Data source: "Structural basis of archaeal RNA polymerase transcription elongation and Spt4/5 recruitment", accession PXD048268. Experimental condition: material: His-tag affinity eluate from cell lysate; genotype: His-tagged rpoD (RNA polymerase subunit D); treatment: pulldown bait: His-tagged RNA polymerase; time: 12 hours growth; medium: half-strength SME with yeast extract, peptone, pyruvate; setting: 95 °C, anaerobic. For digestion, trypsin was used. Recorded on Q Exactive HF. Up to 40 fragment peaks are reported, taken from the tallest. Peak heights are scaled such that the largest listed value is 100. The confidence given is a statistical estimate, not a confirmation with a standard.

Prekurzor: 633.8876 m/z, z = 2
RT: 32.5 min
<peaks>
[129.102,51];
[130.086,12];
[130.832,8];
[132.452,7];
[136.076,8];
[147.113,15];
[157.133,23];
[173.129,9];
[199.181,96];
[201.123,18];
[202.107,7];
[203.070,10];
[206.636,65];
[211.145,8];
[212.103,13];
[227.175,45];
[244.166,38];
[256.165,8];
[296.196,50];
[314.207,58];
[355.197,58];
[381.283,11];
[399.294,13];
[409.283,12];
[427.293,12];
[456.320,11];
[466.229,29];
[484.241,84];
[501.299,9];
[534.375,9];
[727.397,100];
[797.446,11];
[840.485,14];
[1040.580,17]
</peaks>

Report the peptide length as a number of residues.
Its length is 11 residues.

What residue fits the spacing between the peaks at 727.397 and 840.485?
Difference 113.088, in line with leucine or isoleucine (L/I) (residue mass 113.084).

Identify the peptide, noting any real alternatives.
LLSLIPEKEPK
Probability correct: 0.99
Other contenders: none

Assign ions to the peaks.
129.102 y1-H2O+, 130.086 y1-NH3+, 147.113 y1+, 173.129 internal-LS-CO, 199.181 a2+, 201.123 internal-LS, 211.145 internal-IP, 227.175 b2+, 244.166 y2+, 296.196 b3-H2O+, 314.207 b3+, 355.197 y3-H2O+, 399.294 a4+, 409.283 b4-H2O+, 427.293 b4+, 484.241 internal-PEKE, 501.299 y4+, 727.397 y6+, 840.485 y7+

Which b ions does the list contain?
b2, b3 and b4.

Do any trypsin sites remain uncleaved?
Cleavage was missed after K8, for a total of 1.

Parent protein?
Polyprenyl synthetase family protein (PFDSM3638_05520, A0A5C0XR70), residues 20 to 30.

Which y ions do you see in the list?
y1, y2, y4, y6 and y7.